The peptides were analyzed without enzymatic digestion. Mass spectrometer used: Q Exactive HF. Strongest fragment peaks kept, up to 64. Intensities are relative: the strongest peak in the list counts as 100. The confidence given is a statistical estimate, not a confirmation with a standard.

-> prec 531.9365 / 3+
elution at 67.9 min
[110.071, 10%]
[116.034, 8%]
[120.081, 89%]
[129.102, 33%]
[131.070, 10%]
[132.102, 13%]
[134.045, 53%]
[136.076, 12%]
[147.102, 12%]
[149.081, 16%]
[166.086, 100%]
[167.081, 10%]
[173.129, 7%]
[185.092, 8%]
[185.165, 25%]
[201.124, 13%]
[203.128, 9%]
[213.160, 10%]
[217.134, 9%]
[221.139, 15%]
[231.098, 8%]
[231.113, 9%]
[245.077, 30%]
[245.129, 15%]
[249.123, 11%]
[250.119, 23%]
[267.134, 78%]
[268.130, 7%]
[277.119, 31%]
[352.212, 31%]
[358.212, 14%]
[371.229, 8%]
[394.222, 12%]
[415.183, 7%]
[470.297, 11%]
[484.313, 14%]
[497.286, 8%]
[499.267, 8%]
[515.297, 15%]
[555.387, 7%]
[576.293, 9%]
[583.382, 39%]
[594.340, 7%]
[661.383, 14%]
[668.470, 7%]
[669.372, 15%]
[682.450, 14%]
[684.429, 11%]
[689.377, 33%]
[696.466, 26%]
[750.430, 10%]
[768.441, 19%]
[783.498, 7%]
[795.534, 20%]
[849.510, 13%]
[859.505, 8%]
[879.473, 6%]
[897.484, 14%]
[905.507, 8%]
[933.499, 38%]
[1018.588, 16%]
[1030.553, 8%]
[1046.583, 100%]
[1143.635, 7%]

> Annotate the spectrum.
1046.583: b8
120.081: imm(F)
134.045: y1
933.499: b7
689.377: b5
245.077: y2-H2O
1018.588: a8
661.383: a5
358.212: int. LPF
136.076: imm(Y)
110.071: imm(H)
576.293: b4
116.034: y1-H2O
905.507: a7
1143.635: b9
415.183: int. PSTE

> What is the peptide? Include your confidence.
KFHYLPFLPSTED
Chance of being right: 0.99

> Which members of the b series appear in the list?
b4, b5, b7, b8 and b9.

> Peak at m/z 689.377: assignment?
m/z 689.377 is assigned as b5, that is, the first 5 residues (KFHYL), charge 1+.

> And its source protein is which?
HLA class II histocompatibility antigen, DR alpha chain (HLA-DRA, P01903, Homo sapiens), residues 172 to 184.

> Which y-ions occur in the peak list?
y1.